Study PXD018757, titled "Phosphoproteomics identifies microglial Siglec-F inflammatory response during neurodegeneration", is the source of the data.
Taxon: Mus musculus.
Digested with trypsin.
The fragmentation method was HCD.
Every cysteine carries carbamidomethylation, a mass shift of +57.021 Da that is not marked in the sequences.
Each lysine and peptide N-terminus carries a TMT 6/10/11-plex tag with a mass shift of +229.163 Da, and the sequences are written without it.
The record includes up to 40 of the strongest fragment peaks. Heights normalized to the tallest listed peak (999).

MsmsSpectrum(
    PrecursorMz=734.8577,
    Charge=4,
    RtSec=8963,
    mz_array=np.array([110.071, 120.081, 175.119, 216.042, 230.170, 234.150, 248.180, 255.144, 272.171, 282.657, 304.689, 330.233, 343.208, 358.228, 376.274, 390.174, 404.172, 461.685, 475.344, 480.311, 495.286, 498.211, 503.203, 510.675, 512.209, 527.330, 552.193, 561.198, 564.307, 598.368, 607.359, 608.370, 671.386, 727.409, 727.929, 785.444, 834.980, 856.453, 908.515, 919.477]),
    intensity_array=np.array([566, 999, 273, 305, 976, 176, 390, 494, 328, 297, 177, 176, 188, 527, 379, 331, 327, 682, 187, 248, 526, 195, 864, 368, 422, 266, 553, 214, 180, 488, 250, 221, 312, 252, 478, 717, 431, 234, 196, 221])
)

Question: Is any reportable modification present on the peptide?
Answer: Yes. Mods: phosphorylation on S3 and phosphorylation on Y4.

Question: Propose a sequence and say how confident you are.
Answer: QHS[Phospho]Y[Phospho]DTFVDLQKEEAALAPR (confidence 99%)

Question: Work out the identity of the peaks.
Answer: 175.119 = y1; 272.171 = y2; 343.208 = y3; 527.330 = y5; 598.368 = y6; 727.409 = y7; 856.453 = y8; 607.359 = y9++; 671.386 = y10++; 727.929 = y11++; 785.444 = y12++; 834.980 = y13++; 908.515 = y14++; 358.228 = b1; 495.286 = b2; 510.675 = b5++; 561.198 = b6++; 255.144 = y2-NH3; 564.307 = b3-H3PO4; 282.657 = b3-H3PO4++; 404.172 = b4-H3PO4++; 461.685 = b5-H3PO4++; 512.209 = b6-H3PO4++; 552.193 = b6-H2O++; 330.233 = a1; 110.071 = immonium H; 120.081 = immonium F; 216.042 = immonium Y(ph); 230.170 = tag ion